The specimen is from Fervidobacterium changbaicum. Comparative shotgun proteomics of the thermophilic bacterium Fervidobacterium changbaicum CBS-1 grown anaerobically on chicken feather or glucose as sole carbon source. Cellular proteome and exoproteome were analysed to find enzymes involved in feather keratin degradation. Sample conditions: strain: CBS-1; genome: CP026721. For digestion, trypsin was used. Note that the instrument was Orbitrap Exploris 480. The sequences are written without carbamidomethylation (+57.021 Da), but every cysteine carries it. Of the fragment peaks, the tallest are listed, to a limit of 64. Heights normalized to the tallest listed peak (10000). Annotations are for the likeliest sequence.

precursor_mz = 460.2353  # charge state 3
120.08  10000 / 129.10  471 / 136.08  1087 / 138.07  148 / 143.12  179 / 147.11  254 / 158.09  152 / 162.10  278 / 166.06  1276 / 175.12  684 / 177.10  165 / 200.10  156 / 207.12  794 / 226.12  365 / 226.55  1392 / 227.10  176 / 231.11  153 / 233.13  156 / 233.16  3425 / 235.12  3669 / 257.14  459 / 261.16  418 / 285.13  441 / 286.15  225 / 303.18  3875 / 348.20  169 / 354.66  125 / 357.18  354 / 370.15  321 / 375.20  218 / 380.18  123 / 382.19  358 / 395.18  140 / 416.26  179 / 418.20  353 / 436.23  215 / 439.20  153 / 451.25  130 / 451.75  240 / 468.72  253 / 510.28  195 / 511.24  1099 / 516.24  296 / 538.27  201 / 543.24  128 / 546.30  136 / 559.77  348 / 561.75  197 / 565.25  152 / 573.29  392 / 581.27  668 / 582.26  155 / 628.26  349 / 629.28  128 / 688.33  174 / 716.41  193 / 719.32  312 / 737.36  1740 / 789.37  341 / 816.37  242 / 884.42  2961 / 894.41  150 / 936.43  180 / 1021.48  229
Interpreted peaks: imm(F) = 120.08; imm(Y) = 136.08; y1-NH3 = 158.09; y1 = 175.12; int PH-CO = 207.12; a2 = 233.16; int PH = 235.12; int HF-CO = 257.14; b2 = 261.16; int HF = 285.13; y2-NH3 = 286.15; y2 = 303.18; int LPH = 348.20; int PHF = 382.19; y3 = 418.20; int PHFG = 439.20; y8++ = 511.24; int PHFGV = 538.27; y9++ = 559.77; y4 = 581.27; y6 = 737.36; y7 = 884.42; y8 = 1021.48
Suggested sequence: FLPHFGVYDQR
Confidence in the match: firm
Mods: none | Monoisotopic mass: 1377.6830 Da | Precursor error: +0.8 ppm | Explained intensity: 75% | Bond coverage: 8 of 10 | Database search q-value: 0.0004 | Source protein: MBL fold metallo-hydrolase (CBS1_00610, A0ABX5QPN6) | Taxon: Fervidobacterium changbaicum | Residues the ladder does not order: F1-L2, G6-V7